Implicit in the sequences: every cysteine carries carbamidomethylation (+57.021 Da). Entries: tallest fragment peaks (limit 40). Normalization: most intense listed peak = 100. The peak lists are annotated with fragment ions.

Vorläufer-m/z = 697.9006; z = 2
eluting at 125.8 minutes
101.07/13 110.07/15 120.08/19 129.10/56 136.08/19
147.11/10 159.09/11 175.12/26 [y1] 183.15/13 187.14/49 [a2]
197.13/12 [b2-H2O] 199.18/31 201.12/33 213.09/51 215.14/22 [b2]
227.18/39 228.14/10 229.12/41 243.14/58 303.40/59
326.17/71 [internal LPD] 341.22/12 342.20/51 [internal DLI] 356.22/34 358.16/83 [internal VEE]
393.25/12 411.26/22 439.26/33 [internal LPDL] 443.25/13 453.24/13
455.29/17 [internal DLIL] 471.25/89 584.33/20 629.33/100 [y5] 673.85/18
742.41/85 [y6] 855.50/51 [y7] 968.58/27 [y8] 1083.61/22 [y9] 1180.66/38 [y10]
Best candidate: TLPDLILPVEER
Probability: 99%
Competing matches: nothing close
Calculated mass: 1393.7817 Da | Precursor mass error: +3.6 ppm | Bonds covered: 7 of 11 | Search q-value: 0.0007 | Residues the ladder does not order: T1-L2, P8-E11

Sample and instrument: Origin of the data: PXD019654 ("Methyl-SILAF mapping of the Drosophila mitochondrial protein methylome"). In terms of species, the sample is from Drosophila melanogaster. Larvae grown on holidic food with light or isotope-labelled serine; total larval proteins reduced, alkylated, trypsin-digested, desalted on C18; LC-MS/MS on Q Exactive HF. Proteins were digested with trypsin. Fragmentation: HCD.